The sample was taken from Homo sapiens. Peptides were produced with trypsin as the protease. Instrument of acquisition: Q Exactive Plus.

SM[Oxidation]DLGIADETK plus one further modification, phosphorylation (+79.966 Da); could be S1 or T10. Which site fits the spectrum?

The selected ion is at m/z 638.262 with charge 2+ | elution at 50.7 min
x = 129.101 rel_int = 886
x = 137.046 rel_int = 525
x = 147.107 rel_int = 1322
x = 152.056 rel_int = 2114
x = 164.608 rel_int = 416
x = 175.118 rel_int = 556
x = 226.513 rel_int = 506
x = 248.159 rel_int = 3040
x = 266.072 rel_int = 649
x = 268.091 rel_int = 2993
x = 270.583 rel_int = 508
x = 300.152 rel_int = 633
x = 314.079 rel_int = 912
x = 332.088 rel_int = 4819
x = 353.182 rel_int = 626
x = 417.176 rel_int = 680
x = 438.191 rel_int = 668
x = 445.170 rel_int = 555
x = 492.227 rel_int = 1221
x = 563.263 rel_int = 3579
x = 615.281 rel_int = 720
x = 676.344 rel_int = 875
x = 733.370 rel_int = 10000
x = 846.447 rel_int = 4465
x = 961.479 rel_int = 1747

S1 accounts for y(5) at 563.263, y(7) at 733.370 and y(8) at 846.447, which T10 cannot do. Modified at S1: S[Phospho]M[Oxidation]DLGIADETK.

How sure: 99%
Assignments: 248.159 is y(2); 492.227 is y(4); 563.263 is y(5); 676.344 is y(6); 733.370 is y(7); 846.447 is y(8); 961.479 is y(9); 129.101 is y(1)-H2O; 332.088 is b(3)-H3PO4; 445.170 is b(4)-H3PO4; 615.281 is b(6)-H3PO4; 300.152 is internal-IAD